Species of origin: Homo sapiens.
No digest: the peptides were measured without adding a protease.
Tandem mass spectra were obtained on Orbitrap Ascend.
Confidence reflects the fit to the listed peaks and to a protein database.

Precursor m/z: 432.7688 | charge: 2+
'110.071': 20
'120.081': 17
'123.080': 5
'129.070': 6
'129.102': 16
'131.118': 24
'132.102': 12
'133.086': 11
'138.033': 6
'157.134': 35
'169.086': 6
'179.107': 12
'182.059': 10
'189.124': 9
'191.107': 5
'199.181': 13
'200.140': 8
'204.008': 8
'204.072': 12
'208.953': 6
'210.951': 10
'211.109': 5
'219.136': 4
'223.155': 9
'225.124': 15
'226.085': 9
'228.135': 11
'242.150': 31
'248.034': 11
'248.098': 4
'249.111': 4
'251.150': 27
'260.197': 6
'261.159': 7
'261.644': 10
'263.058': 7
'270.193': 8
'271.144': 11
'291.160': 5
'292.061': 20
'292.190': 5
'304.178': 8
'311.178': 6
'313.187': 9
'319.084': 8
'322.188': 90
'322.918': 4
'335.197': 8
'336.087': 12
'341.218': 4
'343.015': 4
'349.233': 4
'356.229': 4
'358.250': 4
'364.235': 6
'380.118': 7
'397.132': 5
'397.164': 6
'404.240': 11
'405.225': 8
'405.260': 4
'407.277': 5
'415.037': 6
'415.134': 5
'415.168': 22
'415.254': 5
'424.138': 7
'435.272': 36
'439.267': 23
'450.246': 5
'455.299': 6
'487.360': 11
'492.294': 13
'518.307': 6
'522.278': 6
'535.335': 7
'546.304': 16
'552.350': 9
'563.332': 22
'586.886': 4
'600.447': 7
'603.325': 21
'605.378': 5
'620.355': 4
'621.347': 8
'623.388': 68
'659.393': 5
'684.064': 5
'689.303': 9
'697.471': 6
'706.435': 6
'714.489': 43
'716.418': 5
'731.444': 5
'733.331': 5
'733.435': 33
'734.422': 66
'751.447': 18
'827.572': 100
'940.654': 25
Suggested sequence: LQALHIGL
Estimated probability: 0.99
Molecular formula: C40H69N11O10; Mass error: +0.2 ppm; Matched intensity: 37%; Bonds covered: 7 of 7; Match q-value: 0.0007; Protein's organism: Homo sapiens; Precursor neutral mass: 863.523 Da
Fragment ions: int(ALH) at 322.188, y6+ at 623.388, y7-NH3+ at 734.422, int(ALHI) at 435.272, b7+ at 733.435, b2+ at 242.150, y4+ at 439.267, b5+ at 563.332, imm(H) at 110.071, y7+ at 751.447, b5-NH3+ at 546.304, b2-NH3+ at 225.124, y1+ at 132.102, y5+ at 552.350, b3+ at 313.187, y2+ at 189.124, a5+ at 535.335, int(LHI) at 364.235, b6-NH3+ at 659.393, int(QALH) at 450.246